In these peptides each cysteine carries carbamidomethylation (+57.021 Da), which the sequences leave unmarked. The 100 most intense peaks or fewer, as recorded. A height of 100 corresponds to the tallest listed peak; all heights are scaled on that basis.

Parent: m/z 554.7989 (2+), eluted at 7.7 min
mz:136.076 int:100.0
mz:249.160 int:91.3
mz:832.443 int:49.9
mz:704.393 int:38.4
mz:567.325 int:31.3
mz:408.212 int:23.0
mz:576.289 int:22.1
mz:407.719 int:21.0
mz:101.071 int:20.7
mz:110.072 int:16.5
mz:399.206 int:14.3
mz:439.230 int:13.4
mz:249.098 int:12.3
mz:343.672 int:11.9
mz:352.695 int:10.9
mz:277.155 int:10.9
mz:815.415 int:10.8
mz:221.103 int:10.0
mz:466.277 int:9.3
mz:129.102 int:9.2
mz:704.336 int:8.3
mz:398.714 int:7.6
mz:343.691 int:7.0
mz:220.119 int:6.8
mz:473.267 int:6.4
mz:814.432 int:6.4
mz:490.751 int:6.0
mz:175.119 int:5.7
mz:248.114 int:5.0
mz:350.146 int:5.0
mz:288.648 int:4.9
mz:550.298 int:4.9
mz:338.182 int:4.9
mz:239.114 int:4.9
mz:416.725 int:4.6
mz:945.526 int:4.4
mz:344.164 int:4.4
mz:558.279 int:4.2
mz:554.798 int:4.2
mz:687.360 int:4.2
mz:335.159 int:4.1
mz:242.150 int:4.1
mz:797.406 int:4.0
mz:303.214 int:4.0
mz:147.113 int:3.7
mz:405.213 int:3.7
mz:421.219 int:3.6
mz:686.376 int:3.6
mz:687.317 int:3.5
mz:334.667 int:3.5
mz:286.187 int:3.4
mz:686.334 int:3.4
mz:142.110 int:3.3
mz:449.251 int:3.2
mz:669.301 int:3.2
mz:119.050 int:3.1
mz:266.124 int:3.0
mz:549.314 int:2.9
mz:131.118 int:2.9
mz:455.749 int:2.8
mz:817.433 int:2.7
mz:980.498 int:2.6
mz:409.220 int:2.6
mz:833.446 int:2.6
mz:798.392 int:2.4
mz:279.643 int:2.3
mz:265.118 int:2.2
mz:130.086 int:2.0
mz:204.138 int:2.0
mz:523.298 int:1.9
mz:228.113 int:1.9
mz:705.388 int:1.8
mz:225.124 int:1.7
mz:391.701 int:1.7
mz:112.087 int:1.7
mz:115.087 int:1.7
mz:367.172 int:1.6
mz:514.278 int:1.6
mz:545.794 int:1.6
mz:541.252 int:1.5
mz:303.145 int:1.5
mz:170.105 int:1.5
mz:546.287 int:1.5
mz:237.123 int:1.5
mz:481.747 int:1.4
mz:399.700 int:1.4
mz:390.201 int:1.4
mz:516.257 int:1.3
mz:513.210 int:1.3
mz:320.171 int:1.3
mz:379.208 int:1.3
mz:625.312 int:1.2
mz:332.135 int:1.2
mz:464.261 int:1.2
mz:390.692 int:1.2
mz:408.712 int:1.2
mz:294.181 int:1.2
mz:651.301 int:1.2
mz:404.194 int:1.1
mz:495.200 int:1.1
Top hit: YIQHTYRK (very high)
Modified residues: none; Mass error: +0.6 ppm; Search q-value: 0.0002; Source protein: Rho GDP-dissociation inhibitor 1 (Arhgdia, Q99PT1); Observed mass: 1107.583 Da; Residues the ladder does not order: none
Assignments:
- 147.113: y1
- 303.214: y2
- 466.277: y3
- 567.325: y4
- 352.695: y5^2
- 832.443: y6
- 416.725: y6^2
- 945.526: y7
- 473.267: y7^2
- 277.155: b2
- 405.213: b3
- 481.747: b7^2
- 129.102: y1-18
- 130.086: y1-17
- 286.187: y2-17
- 449.251: y3-17
- 549.314: y4-18
- 550.298: y4-17
- 686.376: y5-18
- 687.360: y5-17
- 343.691: y5-18^2
- 814.432: y6-18
- 815.415: y6-17
- 407.719: y6-18^2
- 408.212: y6-17^2
- 464.261: y7-18^2
- 625.312: b5-18
- 249.160: a2
- 545.794: precursor-18^2
- 546.287: precursor-17^2
- 554.798: precursor^2
- 221.103: internal HT-18
- 237.123: internal TY-28
- 239.114: internal HT
- 242.150: internal IQ
- 265.118: internal TY
- 266.124: internal QH
- 320.171: internal YR
- 367.172: internal QHT
- 379.208: internal IQH
- 421.219: internal TYR
- 558.279: internal HTYR
- 101.071: Q immonium
- 110.072: H immonium
- 112.087: R-17 immonium
- 136.076: Y immonium
- 408.712: y6-17^2 iso1
- 833.446: y6 iso1

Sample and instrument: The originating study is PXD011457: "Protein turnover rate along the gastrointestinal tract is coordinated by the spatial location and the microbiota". In terms of species, the sample is from Mus musculus. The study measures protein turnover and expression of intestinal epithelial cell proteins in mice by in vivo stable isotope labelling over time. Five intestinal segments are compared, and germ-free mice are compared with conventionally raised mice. The sample: fraction: SAX fraction pH 11. Enzymatic digestion was performed using trypsin. Fragmentation was carried out by HCD.